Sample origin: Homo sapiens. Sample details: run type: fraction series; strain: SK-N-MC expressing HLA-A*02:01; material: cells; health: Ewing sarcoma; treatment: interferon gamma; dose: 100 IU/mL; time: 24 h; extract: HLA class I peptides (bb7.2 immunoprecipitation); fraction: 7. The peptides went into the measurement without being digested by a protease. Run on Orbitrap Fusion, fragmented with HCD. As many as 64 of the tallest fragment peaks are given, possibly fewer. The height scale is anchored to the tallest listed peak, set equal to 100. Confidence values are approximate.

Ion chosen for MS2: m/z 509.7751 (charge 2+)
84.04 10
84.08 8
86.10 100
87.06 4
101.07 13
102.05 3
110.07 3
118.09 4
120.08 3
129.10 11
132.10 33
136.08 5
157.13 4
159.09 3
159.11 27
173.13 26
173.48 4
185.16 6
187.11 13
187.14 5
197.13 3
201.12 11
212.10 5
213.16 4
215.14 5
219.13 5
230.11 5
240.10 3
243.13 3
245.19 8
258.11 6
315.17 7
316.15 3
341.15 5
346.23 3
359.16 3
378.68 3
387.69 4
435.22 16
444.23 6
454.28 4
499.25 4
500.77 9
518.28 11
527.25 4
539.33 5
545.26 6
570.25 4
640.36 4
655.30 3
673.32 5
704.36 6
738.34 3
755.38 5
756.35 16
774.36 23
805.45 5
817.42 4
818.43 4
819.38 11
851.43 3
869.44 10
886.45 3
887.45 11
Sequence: SVQETQTLL
Estimated confidence: very high
Alternative assignments: n/a
PTMs: none; Error: +1.4 ppm; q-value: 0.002; From protein: Myb/SANT-like DNA-binding domain-containing protein 4 (MSANTD4, Q8NCY6); Species: Homo sapiens; Precursor neutral mass: 1017.536 Da
Fragment annotation: 84.04: Imm-E-H2O | 86.10: Imm-L/I | 101.07: Imm-Q | 102.05: Imm-E | 132.10: y1 | 159.11: a2 | 187.11: b2 | 187.14: TL-CO internal | 197.13: TL-H2O internal | 212.10: TQ-H2O internal | 215.14: TL internal | 230.11: TQ internal | 240.10: QE-H2O internal | 245.19: y2 | 258.11: QE internal | 315.17: b3 | 341.15: QET-H2O internal | 346.23: y3 | 359.16: QET internal | 500.77: prec-H2O++ | 527.25: b5-H2O | 545.26: b5 | 655.30: b6-H2O | 673.32: b6 | 756.35: b7-H2O | 774.36: b7 | 869.44: b8-H2O | 887.45: b8